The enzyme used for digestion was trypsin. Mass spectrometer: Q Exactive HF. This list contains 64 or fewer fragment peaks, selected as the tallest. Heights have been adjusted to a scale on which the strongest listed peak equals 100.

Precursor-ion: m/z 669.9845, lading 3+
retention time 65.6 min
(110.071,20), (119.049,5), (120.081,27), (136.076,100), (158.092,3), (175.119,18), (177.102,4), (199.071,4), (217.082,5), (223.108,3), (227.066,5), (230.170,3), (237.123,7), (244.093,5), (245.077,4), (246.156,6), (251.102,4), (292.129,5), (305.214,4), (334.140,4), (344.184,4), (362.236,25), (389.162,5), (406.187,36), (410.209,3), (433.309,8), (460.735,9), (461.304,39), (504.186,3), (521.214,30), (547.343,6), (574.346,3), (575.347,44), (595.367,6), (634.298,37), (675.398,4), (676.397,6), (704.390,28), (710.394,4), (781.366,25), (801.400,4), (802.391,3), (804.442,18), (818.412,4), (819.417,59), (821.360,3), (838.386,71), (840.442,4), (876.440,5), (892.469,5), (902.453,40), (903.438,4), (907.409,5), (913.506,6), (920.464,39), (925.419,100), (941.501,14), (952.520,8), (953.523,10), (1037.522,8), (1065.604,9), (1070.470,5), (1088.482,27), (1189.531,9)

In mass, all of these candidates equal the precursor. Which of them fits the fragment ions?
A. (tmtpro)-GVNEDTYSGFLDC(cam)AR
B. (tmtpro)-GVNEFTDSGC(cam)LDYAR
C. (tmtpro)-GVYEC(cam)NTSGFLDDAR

A fits best. b and y ions matched in the spectrum: 16 for A, 7 for B and 4 for C.

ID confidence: almost certain
Interpreted peaks:
* 136.076 = imm. Y
* 925.419 = y8
* 838.386 = y7
* 819.417 = b5
* 575.347 = b3
* 902.453 = b6-H2O
* 920.464 = b6
* 461.304 = b2
* 634.298 = y5
* 406.187 = y3
* 521.214 = y4
* 704.390 = b4
* 1088.482 = y9
* 120.081 = imm. F
* 781.366 = y6
* 362.236 = b1
* 175.119 = y1
* 1189.531 = y10
* 433.309 = a2
* 676.397 = a4
* 246.156 = y2
* 389.162 = y3-NH3
* 227.066 = internal ED-H2O
* 892.469 = a6
* 244.093 = internal NE
* 217.082 = internal DT
* 292.129 = internal SGF
* 1070.470 = y9-H2O
* 907.409 = y8-H2O
* 305.214 = intact tag
* 199.071 = internal DT-H2O
* 903.438 = b6-NH3
* 801.400 = b5-H2O
* 245.077 = internal ED
* 251.102 = internal YS
* 802.391 = b5-NH3
* 504.186 = y4-NH3
* 158.092 = y1-NH3
* 821.360 = y7-NH3
* 223.108 = internal YS-CO